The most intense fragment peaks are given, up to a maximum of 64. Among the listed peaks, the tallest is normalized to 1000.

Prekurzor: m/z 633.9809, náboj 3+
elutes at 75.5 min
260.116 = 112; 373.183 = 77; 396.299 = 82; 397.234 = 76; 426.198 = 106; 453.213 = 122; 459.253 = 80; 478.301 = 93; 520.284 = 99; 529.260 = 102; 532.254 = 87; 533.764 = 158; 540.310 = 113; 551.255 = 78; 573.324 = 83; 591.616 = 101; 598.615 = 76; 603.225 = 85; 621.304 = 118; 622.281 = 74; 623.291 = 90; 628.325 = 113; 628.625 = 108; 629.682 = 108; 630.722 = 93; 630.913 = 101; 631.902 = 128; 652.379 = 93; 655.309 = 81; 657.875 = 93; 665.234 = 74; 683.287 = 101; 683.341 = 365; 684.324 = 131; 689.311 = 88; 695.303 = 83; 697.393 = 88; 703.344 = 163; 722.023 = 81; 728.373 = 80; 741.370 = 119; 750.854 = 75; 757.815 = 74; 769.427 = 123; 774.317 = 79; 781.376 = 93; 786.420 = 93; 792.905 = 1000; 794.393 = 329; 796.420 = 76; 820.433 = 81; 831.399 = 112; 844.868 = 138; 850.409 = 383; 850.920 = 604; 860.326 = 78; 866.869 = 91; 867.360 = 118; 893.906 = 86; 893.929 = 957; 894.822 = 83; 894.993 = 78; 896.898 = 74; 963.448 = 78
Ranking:
  ISDPDRLFC[+57.0215]IYMIEK (confident, 99%)
Mods: carbamidomethylation on C9
Calculated monoisotopic mass: 1898.9270 Da
Precursor error: -3.2 ppm
Share of listed intensity explained: 33%
Bonds covered: 7 of 14
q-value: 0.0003
Measured neutral mass: 1898.921 Da
Order not fixed by the main ion series: P4-R6, L7-C9, M12-K15
Peak assignments: y4+ (520.284), y5+ (683.341), y6+ (796.420), y12++ (792.905), y13++ (850.409), y14++ (893.929), b6+ (684.324)

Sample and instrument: Sample from Adineta vaga. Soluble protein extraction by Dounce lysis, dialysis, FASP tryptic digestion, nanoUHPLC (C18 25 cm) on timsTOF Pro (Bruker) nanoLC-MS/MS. Conditions of this sample: material: whole animal soluble protein extract. Enzymatic digestion was performed using trypsin. The experiment used timsTOF Pro as its mass spectrometer.